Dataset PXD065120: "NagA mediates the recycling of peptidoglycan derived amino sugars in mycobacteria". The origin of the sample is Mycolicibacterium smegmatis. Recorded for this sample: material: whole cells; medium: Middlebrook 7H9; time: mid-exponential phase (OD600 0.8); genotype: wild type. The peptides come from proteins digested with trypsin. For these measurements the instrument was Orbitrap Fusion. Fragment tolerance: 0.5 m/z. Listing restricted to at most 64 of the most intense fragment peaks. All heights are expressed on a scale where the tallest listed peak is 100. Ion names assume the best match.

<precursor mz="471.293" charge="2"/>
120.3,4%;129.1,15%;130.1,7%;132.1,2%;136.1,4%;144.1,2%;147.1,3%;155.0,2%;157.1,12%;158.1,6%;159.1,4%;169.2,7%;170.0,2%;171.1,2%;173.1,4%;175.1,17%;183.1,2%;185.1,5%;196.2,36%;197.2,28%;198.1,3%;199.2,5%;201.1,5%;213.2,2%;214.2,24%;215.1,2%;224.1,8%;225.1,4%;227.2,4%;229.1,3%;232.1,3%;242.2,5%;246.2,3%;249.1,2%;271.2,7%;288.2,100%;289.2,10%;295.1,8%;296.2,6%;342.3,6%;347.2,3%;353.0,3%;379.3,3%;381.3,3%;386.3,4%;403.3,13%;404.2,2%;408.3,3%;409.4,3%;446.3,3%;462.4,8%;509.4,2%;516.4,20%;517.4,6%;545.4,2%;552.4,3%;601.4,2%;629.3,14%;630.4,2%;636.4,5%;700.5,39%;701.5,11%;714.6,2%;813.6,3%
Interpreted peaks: 175.1 (y(1)); 288.2 (y(2)); 403.3 (y(3)); 516.4 (y(4)); 629.3 (y(5)); 700.5 (y(6)); 813.6 (y(7)); 242.2 (b(2)); 157.1 (y(1)-H2O); 271.2 (y(2)-NH3); 386.3 (y(3)-NH3); 224.1 (b(2)-H2O); 295.1 (b(3)-H2O); 408.3 (b(4)-H2O); 636.4 (b(6)-H2O); 214.2 (a(2)); 462.4 (precursor-H2O²⁺); 404.2 (y(3)+i); 517.4 (y(4)+i); 630.4 (y(5)+i); 701.5 (y(6)+i)
Possible sequences:
  QIALLDLR (confidence 0.99)
PTMs: none | Chemical formula: C42H76N12O12 | Calculated mass: 940.5706 Da | Backbone bonds with an ion: 7 of 7 | Protein match: Rhodanese-like protein (MSMEI_4477, I7GCJ2) | Taxon: Mycolicibacterium smegmatis